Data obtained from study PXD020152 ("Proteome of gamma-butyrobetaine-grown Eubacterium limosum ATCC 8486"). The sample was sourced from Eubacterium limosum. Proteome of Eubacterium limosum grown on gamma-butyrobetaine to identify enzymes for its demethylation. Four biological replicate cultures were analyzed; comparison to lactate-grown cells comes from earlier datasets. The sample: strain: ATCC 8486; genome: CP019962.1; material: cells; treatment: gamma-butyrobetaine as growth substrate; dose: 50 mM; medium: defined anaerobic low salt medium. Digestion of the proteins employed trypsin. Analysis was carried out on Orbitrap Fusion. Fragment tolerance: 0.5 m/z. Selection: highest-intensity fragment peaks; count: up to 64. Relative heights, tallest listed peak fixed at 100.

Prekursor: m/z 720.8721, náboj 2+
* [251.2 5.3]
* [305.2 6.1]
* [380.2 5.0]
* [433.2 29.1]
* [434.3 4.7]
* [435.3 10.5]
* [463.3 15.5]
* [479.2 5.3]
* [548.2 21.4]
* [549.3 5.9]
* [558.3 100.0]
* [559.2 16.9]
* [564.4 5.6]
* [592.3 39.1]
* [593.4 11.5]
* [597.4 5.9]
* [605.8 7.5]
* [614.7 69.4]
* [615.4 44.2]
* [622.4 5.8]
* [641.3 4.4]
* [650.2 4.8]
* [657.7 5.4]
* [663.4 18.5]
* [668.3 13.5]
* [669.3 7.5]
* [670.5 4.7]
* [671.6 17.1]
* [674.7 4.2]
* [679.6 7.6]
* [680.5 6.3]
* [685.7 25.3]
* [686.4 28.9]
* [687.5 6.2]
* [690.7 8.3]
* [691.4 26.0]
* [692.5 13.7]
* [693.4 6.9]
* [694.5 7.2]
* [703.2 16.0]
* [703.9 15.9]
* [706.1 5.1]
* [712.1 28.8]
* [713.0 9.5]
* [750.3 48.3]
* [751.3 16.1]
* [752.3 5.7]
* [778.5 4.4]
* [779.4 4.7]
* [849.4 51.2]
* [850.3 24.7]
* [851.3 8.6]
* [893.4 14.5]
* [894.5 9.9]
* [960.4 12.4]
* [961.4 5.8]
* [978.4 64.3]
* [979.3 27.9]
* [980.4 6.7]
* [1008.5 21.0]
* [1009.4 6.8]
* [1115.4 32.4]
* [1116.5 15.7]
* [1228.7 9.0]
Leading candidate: VILHEVSDDGAGTK [99%]
Modifications: none
Chemical formula: C61H101N17O23
Calculated monoisotopic mass: 1439.7256 Da
Mass error: +2.8 ppm
Matched intensity: 71%
Protein: DUF6440 family protein (B2M23_02315, A0A0U3EPL1)
Protein positions: 13-26
Organism: Eubacterium limosum
Observed mass: 1439.730 Da
Matched peaks:
ion	m/z
y3	305.2
y5	433.2
y5 isotope	434.3
a4	435.3
b4	463.3
y6	548.2
y6 isotope	549.3
y11²⁺	558.3
a5	564.4
b5	592.3
b5 isotope	593.4
y12-H2O²⁺	605.8
y12²⁺	614.7
a6 or y7	663.4
y13²⁺	671.6
b6	691.4
b6 isotope	692.5
precursor-H2O²⁺	712.1
y8	750.3
y8 isotope	751.3
b7	778.5
y9	849.4
y9 isotope	850.3
b8	893.4
b8 isotope	894.5
y10-H2O	960.4
y10	978.4
y10 isotope	979.3
b9	1008.5
b9 isotope	1009.4
y11	1115.4
y11 isotope	1116.5